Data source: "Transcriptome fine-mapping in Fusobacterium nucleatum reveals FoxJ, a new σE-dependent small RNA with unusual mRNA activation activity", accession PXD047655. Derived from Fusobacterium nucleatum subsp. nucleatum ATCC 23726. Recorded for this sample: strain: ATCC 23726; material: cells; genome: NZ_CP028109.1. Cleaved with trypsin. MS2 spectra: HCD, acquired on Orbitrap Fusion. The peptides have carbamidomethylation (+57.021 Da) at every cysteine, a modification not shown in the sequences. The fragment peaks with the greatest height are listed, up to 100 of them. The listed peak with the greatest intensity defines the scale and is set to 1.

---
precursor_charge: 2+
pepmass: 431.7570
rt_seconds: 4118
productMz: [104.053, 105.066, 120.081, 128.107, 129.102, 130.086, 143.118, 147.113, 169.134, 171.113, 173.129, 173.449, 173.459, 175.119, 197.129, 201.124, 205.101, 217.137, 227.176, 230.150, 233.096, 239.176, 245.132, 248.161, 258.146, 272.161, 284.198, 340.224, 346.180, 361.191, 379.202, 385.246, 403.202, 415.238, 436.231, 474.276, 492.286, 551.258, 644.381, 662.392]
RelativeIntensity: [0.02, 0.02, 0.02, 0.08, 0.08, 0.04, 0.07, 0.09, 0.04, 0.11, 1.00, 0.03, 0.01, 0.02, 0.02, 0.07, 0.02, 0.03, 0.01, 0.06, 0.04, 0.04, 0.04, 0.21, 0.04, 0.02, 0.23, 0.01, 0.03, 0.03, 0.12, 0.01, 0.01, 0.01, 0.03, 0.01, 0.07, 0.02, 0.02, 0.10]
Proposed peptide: SIGILMTK
Match probability: 99%
PTMs: none
Calculated mass: 861.4994 Da
Mass error: +0.1 ppm
Cleavages seen: 6 of 7
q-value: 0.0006
Source protein: Autotransporter domain-containing protein (HMPREF0397_1624, D5REI9)
Position in protein: 1104-1111
Organism: Fusobacterium nucleatum
Neutral mass: 861.499 Da
Stretches of unproven order: S1-I2
Fragment assignments: 173.13: a2 | 284.20: int. IGI | 248.16: y2 | 379.20: y3 | 171.11: int. IG | 662.39: y6 | 147.11: y1 | 129.10: y1-H2O | 143.12: int. IG-CO | 492.29: y4 | 201.12: b2 | 230.15: a3 | 233.10: int. MT | 258.15: b3 | 130.09: y1-NH3 | 245.13: int. LM | 217.14: int. LM-CO | 361.19: y3-H2O | 346.18: int. LMT | 205.10: int. MT-CO | 104.05: imm(M) | 644.38: y6-H2O | 474.28: y4-H2O | 415.24: int. GILM | 227.18: int. IL